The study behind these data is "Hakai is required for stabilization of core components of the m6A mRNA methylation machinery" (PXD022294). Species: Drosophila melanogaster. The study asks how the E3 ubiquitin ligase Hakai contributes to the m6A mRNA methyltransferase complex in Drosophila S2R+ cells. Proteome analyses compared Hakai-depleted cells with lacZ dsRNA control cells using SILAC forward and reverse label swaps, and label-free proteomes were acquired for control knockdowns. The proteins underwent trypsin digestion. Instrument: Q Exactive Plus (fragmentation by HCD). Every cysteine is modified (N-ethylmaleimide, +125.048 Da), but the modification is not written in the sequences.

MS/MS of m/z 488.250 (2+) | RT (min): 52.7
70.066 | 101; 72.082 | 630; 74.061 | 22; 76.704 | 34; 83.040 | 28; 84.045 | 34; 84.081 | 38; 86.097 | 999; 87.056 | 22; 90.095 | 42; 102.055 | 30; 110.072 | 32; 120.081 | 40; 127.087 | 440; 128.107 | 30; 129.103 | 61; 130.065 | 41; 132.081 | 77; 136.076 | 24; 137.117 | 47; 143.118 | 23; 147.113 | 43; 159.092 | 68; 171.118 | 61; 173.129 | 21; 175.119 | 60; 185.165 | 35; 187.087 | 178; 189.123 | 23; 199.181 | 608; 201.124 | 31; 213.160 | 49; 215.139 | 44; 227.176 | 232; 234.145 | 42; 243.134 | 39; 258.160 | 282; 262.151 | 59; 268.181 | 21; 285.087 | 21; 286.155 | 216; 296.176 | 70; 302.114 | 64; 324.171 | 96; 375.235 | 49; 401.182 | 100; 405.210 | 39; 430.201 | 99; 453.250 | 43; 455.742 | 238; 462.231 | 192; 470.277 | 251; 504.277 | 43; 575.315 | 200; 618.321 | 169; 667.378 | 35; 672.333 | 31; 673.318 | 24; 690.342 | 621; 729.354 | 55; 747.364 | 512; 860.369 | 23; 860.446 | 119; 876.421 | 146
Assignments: 72.082 (Imm-V), 84.081 (Imm-K-NH3), 86.097 (Imm-L/I), 87.056 (Imm-N), 129.103 (y1-H2O), 147.113 (y1), 159.092 (Imm-W), 234.145 (y2), 258.160 (a2), 286.155 (b2), 302.114 (int WD), 401.182 (b3), 405.210 (y4), 430.201 (y8-NH3²⁺), 462.231 (y5), 575.315 (y6), 672.333 (y7-H2O), 673.318 (y7-NH3), 690.342 (y7), 876.421 (y8)
Rank 1: VWDLGGNSK
Conf.: high
Modifications: none; Formula: C43H66N12O14; Calculated monoisotopic mass: 974.4821 Da; Matched intensity: 48%; Bonds covered: 7 of 8; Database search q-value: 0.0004; Protein: Signal recognition particle receptor subunit alpha homolog (SrpRalpha, Q9U5L1); Protein's organism: Drosophila melanogaster